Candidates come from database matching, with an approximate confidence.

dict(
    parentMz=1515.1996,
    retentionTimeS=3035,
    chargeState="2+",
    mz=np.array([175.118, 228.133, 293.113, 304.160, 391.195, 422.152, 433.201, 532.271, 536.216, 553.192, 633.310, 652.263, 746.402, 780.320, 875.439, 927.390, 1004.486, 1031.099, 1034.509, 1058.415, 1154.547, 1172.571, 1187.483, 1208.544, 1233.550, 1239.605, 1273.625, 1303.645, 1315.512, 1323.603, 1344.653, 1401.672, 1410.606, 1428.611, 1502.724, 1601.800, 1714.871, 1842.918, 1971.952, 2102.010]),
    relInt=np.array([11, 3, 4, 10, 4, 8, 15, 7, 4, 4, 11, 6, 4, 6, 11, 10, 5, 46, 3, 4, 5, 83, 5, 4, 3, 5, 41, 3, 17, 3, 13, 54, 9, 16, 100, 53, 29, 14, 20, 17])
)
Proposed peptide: YEEMVQFMEQLVTGATPAEELTVEER
How sure: strong, 90%
Other candidates: n/a
Mods: none
Molecular formula: C131H205N31O47S2
Calculated monoisotopic mass: 3028.4046 Da
Error: -6.6 ppm
Bonds covered: 23 of 25
Observed mass: 3028.385 Da
Peak annotations: y(14) = 1502.724 | y(10) = 1172.571 | y(13) = 1401.672 | y(15) = 1601.800 | y(11) = 1273.625 | y(16) = 1714.871 | y(18) = 1971.952 | b(10) = 1315.512 | b(11) = 1428.611 | y(3) = 433.201 | y(17) = 1842.918 | y(12) = 1344.653 | y(1) = 175.118 | y(7) = 875.439 | y(5) = 633.310 | y(2) = 304.160 | b(7) = 927.390 | b(11)-H2O = 1410.606 | b(3) = 422.152 | y(4) = 532.271 | b(6) = 780.320 | b(5) = 652.263 | y(8) = 1004.486 | y(10)-H2O = 1154.547 | b(9) = 1187.483 | b(4) = 553.192 | y(6) = 746.402 | b(8) = 1058.415 | b(2) = 293.113 | internal QFME = 536.216 | internal VQ = 228.133

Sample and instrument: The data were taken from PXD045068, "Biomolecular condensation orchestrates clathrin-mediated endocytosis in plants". The sample was taken from Arabidopsis thaliana. The digest was prepared with trypsin. Spectra were acquired on Q Exactive.